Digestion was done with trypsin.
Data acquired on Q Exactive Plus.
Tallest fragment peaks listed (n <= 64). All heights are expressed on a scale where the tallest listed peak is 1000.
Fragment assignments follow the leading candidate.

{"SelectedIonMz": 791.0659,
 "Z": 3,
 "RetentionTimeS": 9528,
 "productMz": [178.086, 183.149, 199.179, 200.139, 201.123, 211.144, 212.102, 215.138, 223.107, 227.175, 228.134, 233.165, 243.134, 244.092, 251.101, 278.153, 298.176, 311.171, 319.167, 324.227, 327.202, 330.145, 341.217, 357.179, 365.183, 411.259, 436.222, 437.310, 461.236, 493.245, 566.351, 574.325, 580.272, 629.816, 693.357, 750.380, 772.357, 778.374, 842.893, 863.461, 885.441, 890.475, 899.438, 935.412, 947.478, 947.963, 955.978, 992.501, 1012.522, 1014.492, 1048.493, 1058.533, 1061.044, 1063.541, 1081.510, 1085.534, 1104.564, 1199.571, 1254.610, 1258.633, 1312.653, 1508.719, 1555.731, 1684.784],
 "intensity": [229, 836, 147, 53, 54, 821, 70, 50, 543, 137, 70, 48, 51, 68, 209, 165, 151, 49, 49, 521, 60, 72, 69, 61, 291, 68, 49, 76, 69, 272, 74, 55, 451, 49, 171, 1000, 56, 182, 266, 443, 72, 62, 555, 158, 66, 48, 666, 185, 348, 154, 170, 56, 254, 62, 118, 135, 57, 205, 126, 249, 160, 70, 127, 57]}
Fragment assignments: 278.153 -> y2, 365.183 -> y3, 436.222 -> y4, 493.245 -> y5, 580.272 -> y6, 693.357 -> y7, 750.380 -> y8, 863.461 -> y9, 1014.492 -> y10, 1085.534 -> y11, 1199.571 -> y12, 1312.653 -> y13, 1555.731 -> y15, 778.374 -> y15++, 1684.784 -> y16, 842.893 -> y16++, 899.438 -> y17++, 955.978 -> y18++, 1012.522 -> y19++, 1061.044 -> y20++, 1104.564 -> y21++, 251.101 -> b2, 461.236 -> b4, 574.325 -> b5, 1508.719 -> b13, 947.478 -> y18-NH3++, 330.145 -> b3-H2O, 223.107 -> a2, 183.149 -> int. PL-CO, 199.179 -> int. LL-CO, 200.139 -> int. LN-CO, 201.123 -> int. LS, 211.144 -> int. PL, 215.138 -> int. LE-CO, 227.175 -> int. LL, 228.134 -> int. LN, 243.134 -> int. LE, 244.092 -> int. EN, 298.176 -> int. SPL, 324.227 -> int. PLL, 357.179 -> int. LEN, 411.259 -> int. SPLL, 437.310 -> int. PLLL, 566.351 -> int. PLLLE
Peptide candidates:
- YSPLLLENELNAELGLSGASMK and a sodium ion in place of a proton (+21.982 Da), position not fixed by the fragments: 90%